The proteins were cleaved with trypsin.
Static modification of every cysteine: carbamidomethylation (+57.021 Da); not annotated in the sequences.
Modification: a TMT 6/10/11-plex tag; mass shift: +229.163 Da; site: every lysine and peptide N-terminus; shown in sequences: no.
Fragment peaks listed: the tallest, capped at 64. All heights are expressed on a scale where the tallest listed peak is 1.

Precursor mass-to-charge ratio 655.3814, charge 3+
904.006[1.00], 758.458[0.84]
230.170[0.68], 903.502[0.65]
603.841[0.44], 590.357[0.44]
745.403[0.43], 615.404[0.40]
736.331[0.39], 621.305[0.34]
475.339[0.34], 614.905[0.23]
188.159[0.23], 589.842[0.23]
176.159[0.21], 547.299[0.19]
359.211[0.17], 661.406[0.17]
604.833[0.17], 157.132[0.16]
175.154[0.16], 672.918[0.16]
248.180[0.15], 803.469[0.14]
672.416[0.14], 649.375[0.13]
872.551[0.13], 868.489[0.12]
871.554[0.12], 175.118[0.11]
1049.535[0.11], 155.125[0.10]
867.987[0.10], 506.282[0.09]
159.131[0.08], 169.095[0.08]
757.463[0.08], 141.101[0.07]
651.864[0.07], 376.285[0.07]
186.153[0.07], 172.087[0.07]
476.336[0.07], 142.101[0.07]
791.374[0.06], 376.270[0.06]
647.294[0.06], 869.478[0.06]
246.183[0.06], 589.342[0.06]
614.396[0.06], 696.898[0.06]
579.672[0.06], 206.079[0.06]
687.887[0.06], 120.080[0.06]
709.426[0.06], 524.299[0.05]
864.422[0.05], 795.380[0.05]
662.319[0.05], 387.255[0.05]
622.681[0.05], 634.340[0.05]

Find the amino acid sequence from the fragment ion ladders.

Converting the precursor at m/z 655.3814 (3+) to neutral mass gives 1963.122 Da.

From a start of water plus a proton (19.018), the y ions read from the C-terminal end:
y1 376.270: +357.252 = K(+229.16)
y2 475.339: +99.069 = V
y(n) 661.406: +186.067 = a gap that fits W, or A + D, or E + G (order open)
y(n) 758.458: +97.052 = P
y(n) 871.554: +113.096 = L/I
Mass difference, last y ion to MH+: 1092.58 = an open gap

The b-ion series, read from the N-terminus, with a start of 1.007 (one proton):
b1 359.211: +358.204 = E with the terminal +229.16
b2 506.282: +147.071 = F
b3 621.305: +115.023 = D
b4 736.331: +115.026 = D

b 736.331 plus y 871.554 differs from the neutral mass plus two protons by 357.25 = K(+229.16)

Partial sequence: EFDDKLP(186.067 Da)VK. Each L may be isoleucine.

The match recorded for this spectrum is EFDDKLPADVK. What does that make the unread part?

- AD: calculated 186.064, observed 186.067
Calculated mass 1963.123 Da; observed 1963.122 Da.

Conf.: 99%
Fragment matches: immonium F at 120.08 | whole tag at 230.17 | b1 at 359.21 | y1 at 376.27 | y2 at 475.34 | b2 at 506.28 | b5^2+ at 547.30 | b6^2+ at 603.84 | y7^2+ at 614.91 | b3 at 621.31 | parent-H2O^3+ at 649.38 | y4 at 661.41 | y8^2+ at 672.42 | y8^2+ isotope at 672.92 | b8^2+ at 687.89 | b4 at 736.33 | b9^2+ at 745.40 | y5 at 758.46 | y10^2+ at 803.47 | y6 at 871.55 | y6 isotope at 872.55